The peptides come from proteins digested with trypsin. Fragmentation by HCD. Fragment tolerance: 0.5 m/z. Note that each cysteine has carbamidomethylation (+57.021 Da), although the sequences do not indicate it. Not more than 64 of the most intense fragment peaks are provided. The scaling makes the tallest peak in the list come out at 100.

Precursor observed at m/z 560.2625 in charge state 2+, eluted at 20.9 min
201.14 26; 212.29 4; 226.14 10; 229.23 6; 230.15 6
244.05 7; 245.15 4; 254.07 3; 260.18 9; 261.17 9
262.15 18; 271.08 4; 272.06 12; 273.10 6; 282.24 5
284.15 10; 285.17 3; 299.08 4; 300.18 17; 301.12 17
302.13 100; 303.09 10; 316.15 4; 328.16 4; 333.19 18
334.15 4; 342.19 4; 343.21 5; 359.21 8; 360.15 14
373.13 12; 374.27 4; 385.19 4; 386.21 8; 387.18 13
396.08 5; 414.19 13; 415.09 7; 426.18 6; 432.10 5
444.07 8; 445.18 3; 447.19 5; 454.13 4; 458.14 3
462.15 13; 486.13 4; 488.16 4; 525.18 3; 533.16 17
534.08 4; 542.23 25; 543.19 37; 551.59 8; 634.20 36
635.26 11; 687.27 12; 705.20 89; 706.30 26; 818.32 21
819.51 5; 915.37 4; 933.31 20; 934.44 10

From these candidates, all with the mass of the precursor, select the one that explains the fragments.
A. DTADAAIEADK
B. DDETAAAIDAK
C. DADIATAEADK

Best fit: C
Count of matched b and y ions: 4 for A, 3 for B and 11 for C.

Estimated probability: 99%
Peak labels: 262.15 -> y2, 333.19 -> y3, 462.15 -> y4, 533.16 -> y5, 634.20 -> y6, 705.20 -> y7, 818.32 -> y8, 933.31 -> y9, 302.13 -> b3, 486.13 -> b5, 244.05 -> y2-H2O, 316.15 -> y3-NH3, 444.07 -> y4-H2O, 687.27 -> y7-H2O, 915.37 -> y9-H2O, 284.15 -> b3-H2O, 387.18 -> a4, 534.08 -> y5 isotope, 635.26 -> y6 isotope, 706.30 -> y7 isotope, 819.51 -> y8 isotope, 934.44 -> y9 isotope